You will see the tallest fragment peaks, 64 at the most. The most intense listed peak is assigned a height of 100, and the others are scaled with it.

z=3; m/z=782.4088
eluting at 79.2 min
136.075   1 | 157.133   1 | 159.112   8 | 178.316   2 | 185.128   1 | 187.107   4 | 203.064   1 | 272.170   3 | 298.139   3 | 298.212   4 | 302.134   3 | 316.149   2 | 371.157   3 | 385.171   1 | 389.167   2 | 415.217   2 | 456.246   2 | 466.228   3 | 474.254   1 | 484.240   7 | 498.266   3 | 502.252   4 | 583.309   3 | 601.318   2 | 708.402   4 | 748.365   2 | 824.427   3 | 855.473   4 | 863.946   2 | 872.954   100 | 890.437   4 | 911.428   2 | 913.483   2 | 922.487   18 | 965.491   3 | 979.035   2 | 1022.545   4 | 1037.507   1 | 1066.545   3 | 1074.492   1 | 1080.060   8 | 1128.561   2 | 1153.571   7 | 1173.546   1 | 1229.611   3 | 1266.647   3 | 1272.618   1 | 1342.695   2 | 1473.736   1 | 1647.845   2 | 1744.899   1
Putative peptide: SVDSLVPPAHLTGTDFPLPEPR
Est. probability: 99%
Alternatives: none found
Modifications: none | Calculated monoisotopic mass: 2344.2063 Da | Precursor mass error: -0.7 ppm | Explained intensity: 82% | Backbone bonds with an ion: 13 of 21 | Measured neutral mass: 2344.205 Da | Order taken from the database: S1-V2, P8-H10, G13-D15, P17-L18, P19-E20, P21-R22
Identified fragments:
y16++	872.954
y17++	922.487
a2	159.112
y20++	1080.060
b5-H2O	484.240
y6	708.402
y7	855.473
y19++	1022.545
b5	502.252
b2	187.107
y11	1229.611
y15++	824.427
b4-H2O	371.157
y2	272.170
b3	302.134
y4	498.266
internal DSL-H2O	298.139
b6-H2O	583.309
y16-H2O++	863.946
y15	1647.845
internal DSL	316.149
b6	601.318
b4	389.167
y12	1342.695
y10	1128.561
internal VDSL	415.217
y18++	979.035
y17-H2O++	913.483
internal DS	203.064
y16	1744.899
a5	474.254

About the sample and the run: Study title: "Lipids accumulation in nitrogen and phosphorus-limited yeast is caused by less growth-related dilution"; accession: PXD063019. Species listed for the study: Yarrowia lipolytica and Rhodotorula toruloides. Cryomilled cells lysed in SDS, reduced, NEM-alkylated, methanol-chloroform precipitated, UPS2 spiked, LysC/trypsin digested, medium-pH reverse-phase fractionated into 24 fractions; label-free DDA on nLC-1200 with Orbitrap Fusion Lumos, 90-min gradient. Sample details: strain: IFO0880; material: cells; method: label-free data-dependent acquisition, Orbitrap Fusion Lumos. Enzymatic digestion was performed using trypsin. Fragmentation by HCD.